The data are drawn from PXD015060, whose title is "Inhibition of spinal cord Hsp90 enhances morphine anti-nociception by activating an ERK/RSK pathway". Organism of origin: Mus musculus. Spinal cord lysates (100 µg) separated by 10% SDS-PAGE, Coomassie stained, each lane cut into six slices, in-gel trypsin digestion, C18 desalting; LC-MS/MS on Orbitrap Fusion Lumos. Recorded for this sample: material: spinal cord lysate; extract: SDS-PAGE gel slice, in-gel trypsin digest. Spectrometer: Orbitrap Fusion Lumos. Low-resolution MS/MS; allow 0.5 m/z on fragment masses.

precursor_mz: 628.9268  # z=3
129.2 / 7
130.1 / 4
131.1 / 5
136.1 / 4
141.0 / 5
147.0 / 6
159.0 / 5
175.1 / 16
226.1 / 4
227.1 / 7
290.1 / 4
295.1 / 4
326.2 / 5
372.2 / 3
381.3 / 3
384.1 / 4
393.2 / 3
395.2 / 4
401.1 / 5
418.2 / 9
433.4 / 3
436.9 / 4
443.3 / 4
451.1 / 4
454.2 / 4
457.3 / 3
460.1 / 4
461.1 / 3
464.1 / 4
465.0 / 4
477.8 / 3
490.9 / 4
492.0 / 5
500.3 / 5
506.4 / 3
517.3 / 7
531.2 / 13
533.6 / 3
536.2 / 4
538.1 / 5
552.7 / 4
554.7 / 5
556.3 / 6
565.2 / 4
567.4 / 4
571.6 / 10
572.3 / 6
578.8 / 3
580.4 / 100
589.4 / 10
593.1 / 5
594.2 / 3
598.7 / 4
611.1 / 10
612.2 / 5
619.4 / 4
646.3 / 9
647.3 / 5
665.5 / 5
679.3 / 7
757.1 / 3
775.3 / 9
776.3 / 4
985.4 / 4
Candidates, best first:
* GTDDS[Phospho]PKNSQEDLQDR | 85%
* GT[Phospho]DDSPKNSQEDLQDR | 10%
Too few site-determining ions to place the modification firmly.
Modifications: phosphorylation on S5
Formula: C70H114N23O36P
Error: +2.7 ppm
Residues whose order the peaks leave open: G1-T2, D3-K7, N8-Q10
Peaks accounted for for the leading candidate:
- 131.1: a2
- 141.0: b2-18
- 159.0: b2
- 175.1: y1
- 290.1: y2
- 418.2: y3
- 531.2: y4
- 552.7: y9^2+
- 571.6: b11-98^2+
- 611.1: b11-18^2+
- 646.3: y5
- 775.3: y6
- 776.3: y6 M+1